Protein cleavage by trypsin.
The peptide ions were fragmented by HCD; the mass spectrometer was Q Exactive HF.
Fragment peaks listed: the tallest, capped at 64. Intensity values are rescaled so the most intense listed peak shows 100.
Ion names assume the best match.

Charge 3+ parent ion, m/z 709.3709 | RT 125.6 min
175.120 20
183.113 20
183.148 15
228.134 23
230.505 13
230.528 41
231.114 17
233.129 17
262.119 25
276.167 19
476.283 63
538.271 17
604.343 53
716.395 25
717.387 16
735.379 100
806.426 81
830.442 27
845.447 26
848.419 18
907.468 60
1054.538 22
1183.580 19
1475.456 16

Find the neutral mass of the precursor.
In daltons, 2125.091, from (m/z − 1.00728) × 3.

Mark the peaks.
y1 175.120
y2 276.167
y4 476.283
y5 604.343
y6 735.379
y7 806.426
y8 907.468
y9 1054.538
y10 1183.580
b3 228.134
b8 830.442
internal-PYKDVI 716.395

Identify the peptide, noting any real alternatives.
GAVPYKDVIEFTAMQSLTR
Confidence: secure